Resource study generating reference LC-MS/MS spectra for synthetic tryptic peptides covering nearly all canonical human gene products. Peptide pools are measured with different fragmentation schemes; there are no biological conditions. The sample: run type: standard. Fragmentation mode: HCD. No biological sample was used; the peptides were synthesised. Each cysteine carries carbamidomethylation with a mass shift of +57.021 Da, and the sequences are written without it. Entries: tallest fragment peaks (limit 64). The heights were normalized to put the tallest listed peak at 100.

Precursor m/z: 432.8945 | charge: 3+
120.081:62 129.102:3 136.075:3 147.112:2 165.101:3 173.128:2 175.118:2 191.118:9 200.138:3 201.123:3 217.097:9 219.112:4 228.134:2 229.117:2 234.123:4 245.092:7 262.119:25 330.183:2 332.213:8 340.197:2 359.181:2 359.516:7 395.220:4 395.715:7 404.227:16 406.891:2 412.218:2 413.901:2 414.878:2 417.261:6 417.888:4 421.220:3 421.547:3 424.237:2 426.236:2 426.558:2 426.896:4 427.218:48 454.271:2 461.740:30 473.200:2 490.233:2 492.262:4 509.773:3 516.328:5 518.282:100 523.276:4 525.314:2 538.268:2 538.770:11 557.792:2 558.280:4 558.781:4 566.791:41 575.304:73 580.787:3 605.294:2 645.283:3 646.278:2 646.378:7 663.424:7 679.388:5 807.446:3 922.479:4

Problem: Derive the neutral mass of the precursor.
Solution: Neutral mass: 1295.662 Da; formula: (m/z − 1.00728) × 3.

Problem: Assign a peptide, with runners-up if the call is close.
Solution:
1. FNLDQYVNKR [confident]

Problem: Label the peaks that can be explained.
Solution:
- 175.118: y1
- 417.261: y3
- 516.328: y4
- 679.388: y5
- 340.197: y5++
- 807.446: y6
- 404.227: y6++
- 922.479: y7
- 461.740: y7++
- 518.282: y8++
- 575.304: y9++
- 262.119: b2
- 490.233: b4
- 395.715: y6-NH3++
- 509.773: y8-NH3++
- 566.791: y9-NH3++
- 245.092: b2-NH3
- 473.200: b4-NH3
- 234.123: a2
- 426.896: p-H2O+++
- 427.218: p-NH3+++
- 200.138: internal-NL-CO
- 201.123: internal-LD-CO
- 228.134: internal-NL
- 229.117: internal-LD
- 120.081: imm. F
- 136.075: imm. Y